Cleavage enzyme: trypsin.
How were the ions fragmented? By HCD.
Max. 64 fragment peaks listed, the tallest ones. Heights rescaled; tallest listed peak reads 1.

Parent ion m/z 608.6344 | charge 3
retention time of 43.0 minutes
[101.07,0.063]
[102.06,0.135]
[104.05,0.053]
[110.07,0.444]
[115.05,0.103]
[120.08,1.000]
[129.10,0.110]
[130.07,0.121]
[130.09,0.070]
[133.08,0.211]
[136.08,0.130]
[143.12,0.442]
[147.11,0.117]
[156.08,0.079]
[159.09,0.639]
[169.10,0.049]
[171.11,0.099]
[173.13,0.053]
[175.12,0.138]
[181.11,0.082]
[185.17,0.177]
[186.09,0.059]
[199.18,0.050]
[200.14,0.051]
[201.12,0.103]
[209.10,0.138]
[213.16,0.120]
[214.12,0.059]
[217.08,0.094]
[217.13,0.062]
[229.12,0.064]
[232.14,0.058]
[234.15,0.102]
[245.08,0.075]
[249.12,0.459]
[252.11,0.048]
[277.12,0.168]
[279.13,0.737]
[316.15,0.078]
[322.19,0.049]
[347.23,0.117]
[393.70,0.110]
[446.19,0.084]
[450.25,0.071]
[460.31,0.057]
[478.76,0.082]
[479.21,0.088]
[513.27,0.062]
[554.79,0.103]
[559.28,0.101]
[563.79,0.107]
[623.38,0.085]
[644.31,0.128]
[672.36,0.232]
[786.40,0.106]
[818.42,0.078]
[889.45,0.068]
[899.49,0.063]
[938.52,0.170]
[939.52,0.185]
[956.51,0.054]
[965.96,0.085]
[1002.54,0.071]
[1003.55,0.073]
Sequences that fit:
#1 NHGHIINIGSTAGSWPY (99%)
Mods: none; Chemical formula: C82H118N24O24; Matched intensity: 33%; Backbone bonds with an ion: 8 of 16; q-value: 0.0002; Cleavage: one end was not made by the enzyme
Matched peaks:
[101.07,0.063] ?
[102.06,0.135] ?
[104.05,0.053] ?
[110.07,0.444] Imm-H
[115.05,0.103] ?
[120.08,1.000] ?
[129.10,0.110] ?
[130.07,0.121] ?
[130.09,0.070] ?
[133.08,0.211] ?
[136.08,0.130] Imm-Y
[143.12,0.442] ?
[147.11,0.117] ?
[156.08,0.079] ?
[159.09,0.639] Imm-W
[169.10,0.049] ?
[171.11,0.099] ?
[173.13,0.053] ?
[175.12,0.138] ?
[181.11,0.082] ?
[185.17,0.177] ?
[186.09,0.059] ?
[199.18,0.050] ?
[200.14,0.051] ?
[201.12,0.103] ?
[209.10,0.138] ?
[213.16,0.120] ?
[214.12,0.059] ?
[217.08,0.094] ?
[217.13,0.062] ?
[229.12,0.064] ?
[232.14,0.058] ?
[234.15,0.102] ?
[245.08,0.075] ?
[249.12,0.459] ?
[252.11,0.048] b2
[277.12,0.168] ?
[279.13,0.737] y2
[316.15,0.078] ?
[322.19,0.049] ?
[347.23,0.117] ?
[393.70,0.110] b7(2+)
[446.19,0.084] b4
[450.25,0.071] b8(2+)
[460.31,0.057] ?
[478.76,0.082] b9(2+)
[479.21,0.088] ?
[513.27,0.062] b10-H2O(2+)
[554.79,0.103] ?
[559.28,0.101] b5
[563.79,0.107] b11-H2O(2+)
[623.38,0.085] ?
[644.31,0.128] ?
[672.36,0.232] b6
[786.40,0.106] b7
[818.42,0.078] ?
[889.45,0.068] ?
[899.49,0.063] b8
[938.52,0.170] ?
[939.52,0.185] ?
[956.51,0.054] b9
[965.96,0.085] ?
[1002.54,0.071] ?
[1003.55,0.073] ?